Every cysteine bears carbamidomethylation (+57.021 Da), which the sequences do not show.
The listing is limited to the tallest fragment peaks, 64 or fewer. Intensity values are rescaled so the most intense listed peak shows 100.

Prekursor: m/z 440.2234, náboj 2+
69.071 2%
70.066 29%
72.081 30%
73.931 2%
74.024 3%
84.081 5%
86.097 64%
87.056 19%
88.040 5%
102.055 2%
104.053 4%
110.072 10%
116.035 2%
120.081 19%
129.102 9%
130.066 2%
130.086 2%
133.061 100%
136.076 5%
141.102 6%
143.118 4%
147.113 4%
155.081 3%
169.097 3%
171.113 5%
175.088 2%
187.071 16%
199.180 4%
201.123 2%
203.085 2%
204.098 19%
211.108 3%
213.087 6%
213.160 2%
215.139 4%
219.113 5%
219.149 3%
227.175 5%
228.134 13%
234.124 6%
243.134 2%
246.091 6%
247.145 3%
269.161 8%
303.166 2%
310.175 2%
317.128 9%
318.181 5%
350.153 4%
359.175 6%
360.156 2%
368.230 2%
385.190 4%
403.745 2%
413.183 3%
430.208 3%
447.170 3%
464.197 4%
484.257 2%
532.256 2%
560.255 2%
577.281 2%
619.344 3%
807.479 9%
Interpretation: LNMAFVAN
Confidence: near certain
Mods: none; Molecular formula: C39H62N10O11S; Intensity explained: 69%; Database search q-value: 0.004; Measured neutral mass: 878.432 Da; Peptide ends: one end was not made by the enzyme; Stretches of unproven order: L1-N2
Labelled peaks:
72.081 Imm-V
86.097 Imm-L/I
87.056 Imm-N
104.053 Imm-M
116.035 y1-NH3
120.081 Imm-F
133.061 y1
143.118 internal VA-CO
171.113 internal VA
175.088 internal MA-CO
187.071 y2-NH3
203.085 internal MA
204.098 y2
211.108 b2-NH3
219.113 internal AF
219.149 internal FV-CO
228.134 b2
246.091 internal NM
247.145 internal FV
303.166 y3
317.128 internal NMA
318.181 internal AFV
350.153 internal MAF
359.175 b3
413.183 b4-NH3
430.208 b4
464.197 internal NMAF
560.255 b5-NH3
577.281 b5

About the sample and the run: Sample origin: Nematostella vectensis. The peptides result from digestion with trypsin. Instrument | Q Exactive. The peak lists were processed by MaxQuant, which moves fragments of known charge to their 1+ m/z.